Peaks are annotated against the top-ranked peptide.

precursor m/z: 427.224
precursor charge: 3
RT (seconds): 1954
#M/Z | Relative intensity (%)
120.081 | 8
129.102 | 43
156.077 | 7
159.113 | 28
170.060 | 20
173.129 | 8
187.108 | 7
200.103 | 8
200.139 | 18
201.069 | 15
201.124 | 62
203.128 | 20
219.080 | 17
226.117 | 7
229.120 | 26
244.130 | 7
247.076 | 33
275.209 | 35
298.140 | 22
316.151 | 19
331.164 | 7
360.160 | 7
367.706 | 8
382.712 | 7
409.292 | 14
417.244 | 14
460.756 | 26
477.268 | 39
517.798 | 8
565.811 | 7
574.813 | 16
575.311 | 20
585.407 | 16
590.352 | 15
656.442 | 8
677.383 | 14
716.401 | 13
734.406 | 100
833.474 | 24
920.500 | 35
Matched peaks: 129.102 y1-H2O | 173.129 int. LS-CO | 187.108 y3-NH3^2+ | 201.124 int. LS | 219.080 a2 | 229.120 int. DL | 244.130 int. DK | 247.076 b2 | 275.209 y2 | 298.140 int. DLS-H2O | 316.151 int. DLS | 331.164 int. SDK | 360.160 b3 | 367.706 y7^2+ | 417.244 y8^2+ | 460.756 y9^2+ | 477.268 y4 | 565.811 y11-H2O^2+ | 574.813 y11^2+ | 575.311 y11^2+ iso1 | 590.352 y5 | 677.383 y6 | 716.401 y7-H2O | 734.406 y7 | 833.474 y8 | 920.500 y9
Top candidate: MDLSVGSLSDKK
Confidence in the match: 99%
Elemental formula: C53H94N14O20S | Calculated mass: 1278.6490 Da | Observed mass: 1278.650 Da

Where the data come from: This sample is of Homo sapiens origin. Digestion of the proteins employed trypsin. Tandem mass spectra were obtained by HCD.